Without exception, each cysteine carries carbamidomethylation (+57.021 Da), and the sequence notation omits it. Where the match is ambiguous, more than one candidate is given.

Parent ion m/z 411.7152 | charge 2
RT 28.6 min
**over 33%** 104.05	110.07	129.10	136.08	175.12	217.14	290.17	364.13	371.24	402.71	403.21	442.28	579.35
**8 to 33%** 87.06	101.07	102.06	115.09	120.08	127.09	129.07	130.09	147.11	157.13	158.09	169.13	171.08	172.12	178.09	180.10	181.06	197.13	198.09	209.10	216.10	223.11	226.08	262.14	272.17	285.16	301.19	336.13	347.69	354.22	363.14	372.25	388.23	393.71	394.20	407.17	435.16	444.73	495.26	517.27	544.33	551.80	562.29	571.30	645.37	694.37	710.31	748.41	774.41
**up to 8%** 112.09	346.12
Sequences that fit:
  QDHAPVR (almost certain)
Mods: none
Chemical formula: C34H55N13O11
Theoretical neutral mass: 821.4144 Da
Error: +1.8 ppm
Matched intensity: 48%
Bonds covered: 5 of 6
Protein: Malic enzyme (100101182, A0A8R2GBT1)
Termini: one end was not made by the enzyme
Marked peaks: 175.12 [y1], 371.24 [y3], 442.28 [y4], 290.17 [y5++], 694.37 [y6], 347.69 [y6++], 158.09 [y1-NH3], 354.22 [y3-NH3], 226.08 [b2-H2O], 363.14 [b3-H2O], 364.13 [b3-NH3], 435.16 [b4-NH3], 101.07 [a1], 216.10 [a2], 402.71 [parent-H2O++], 403.21 [parent-NH3++], 169.13 [internal PV-CO], 197.13 [internal PV], 209.10 [internal HA], 110.07 [imm H], 112.09 [imm R-NH3]

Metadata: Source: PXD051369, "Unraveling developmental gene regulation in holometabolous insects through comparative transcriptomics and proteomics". The sample analysed here came from Bombyx mori. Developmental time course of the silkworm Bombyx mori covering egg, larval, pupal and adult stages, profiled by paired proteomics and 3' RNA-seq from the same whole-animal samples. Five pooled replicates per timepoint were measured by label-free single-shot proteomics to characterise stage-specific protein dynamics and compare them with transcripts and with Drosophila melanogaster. Sample conditions: material: whole animal; time: pupa, day 3 post-pupation; stage: pupa. Digestion: trypsin. These are HCD spectra acquired on Orbitrap Exploris 480.